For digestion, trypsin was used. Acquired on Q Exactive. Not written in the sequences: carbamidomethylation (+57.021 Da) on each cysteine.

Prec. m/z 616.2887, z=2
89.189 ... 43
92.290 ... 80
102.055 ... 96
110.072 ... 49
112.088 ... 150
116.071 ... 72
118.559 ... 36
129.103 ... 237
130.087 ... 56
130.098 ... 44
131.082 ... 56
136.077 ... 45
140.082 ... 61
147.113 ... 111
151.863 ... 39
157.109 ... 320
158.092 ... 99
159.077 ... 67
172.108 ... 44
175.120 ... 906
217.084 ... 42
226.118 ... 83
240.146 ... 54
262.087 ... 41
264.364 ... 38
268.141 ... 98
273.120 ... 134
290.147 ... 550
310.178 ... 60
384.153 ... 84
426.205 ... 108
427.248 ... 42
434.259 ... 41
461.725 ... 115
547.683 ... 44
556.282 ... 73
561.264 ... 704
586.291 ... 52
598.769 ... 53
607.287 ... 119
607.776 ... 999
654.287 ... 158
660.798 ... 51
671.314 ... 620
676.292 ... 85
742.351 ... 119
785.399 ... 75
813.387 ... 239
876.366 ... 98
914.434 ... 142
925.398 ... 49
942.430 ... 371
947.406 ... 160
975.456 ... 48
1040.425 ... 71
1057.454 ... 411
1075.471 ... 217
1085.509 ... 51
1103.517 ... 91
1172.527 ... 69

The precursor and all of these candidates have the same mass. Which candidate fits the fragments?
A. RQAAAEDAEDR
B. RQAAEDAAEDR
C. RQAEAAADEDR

Choice B (RQAAEDAAEDR). Ion types: b and y; matched: 10 for A, 13 for B and 10 for C.

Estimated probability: 0.99
Peak annotations: 102.055 is immonium E, 112.088 is immonium R-NH3, 157.109 is y1-H2O+, 158.092 is y1-NH3+, 175.120 is y1+, 268.141 is b2-NH3+, 273.120 is y2-NH3+, 290.147 is y2+, 556.282 is b5+, 561.264 is y5+, 607.287 is precursor-H2O++, 607.776 is precursor-NH3++, 654.287 is b6-NH3+, 671.314 is b6+, 676.292 is y6+, 742.351 is b7+, 813.387 is b8+, 876.366 is y8+, 914.434 is a9+, 925.398 is b9-NH3+, 942.430 is b9+, 947.406 is y9+, 1040.425 is b10-NH3+, 1057.454 is b10+, 1075.471 is y10+